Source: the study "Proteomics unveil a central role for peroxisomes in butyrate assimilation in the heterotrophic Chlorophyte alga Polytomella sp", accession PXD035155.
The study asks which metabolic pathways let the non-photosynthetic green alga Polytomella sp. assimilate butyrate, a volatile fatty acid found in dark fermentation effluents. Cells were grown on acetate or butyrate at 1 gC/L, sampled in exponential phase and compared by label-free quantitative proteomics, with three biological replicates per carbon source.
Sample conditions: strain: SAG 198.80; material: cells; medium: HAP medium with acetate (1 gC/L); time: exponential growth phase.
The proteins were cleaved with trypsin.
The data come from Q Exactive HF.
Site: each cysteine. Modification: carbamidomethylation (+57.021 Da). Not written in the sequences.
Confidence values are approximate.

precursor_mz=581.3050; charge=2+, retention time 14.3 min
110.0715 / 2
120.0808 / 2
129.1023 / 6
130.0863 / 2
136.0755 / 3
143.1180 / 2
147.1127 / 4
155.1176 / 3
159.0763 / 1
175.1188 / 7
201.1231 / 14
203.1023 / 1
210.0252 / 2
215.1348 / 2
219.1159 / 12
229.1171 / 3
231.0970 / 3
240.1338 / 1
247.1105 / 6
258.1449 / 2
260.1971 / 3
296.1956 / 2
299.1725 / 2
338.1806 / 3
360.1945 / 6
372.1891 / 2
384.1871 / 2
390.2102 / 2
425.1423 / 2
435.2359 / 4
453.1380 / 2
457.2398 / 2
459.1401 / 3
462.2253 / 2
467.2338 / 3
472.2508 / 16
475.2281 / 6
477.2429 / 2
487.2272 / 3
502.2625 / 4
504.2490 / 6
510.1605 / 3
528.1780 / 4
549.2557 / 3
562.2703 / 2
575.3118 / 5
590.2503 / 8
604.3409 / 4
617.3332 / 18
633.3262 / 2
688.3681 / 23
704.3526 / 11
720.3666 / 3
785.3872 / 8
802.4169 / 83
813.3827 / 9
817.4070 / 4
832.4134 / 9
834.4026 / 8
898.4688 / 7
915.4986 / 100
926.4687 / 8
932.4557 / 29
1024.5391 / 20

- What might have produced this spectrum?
  1) M[Oxidation]VINALNSGAR 0.99

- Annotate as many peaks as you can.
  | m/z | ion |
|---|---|
| 175.1188 | y1 |
| 219.1159 | a2 |
| 247.1105 | b2 |
| 296.1956 | b3-CH4SO |
| 299.1725 | internal INA |
| 360.1945 | b3 |
| 372.1891 | internal LNSG |
| 390.2102 | y4 |
| 487.2272 | y5-NH3 |
| 504.2490 | y5 |
| 617.3332 | y6 |
| 688.3681 | y7 |
| 785.3872 | y8-NH3 |
| 802.4169 | y8 |
| 898.4688 | y9-NH3 |
| 915.4986 | y9 |

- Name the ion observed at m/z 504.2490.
  mz=504.2490; ion=y5; description=the last 5 residues (NSGAR), charge 1+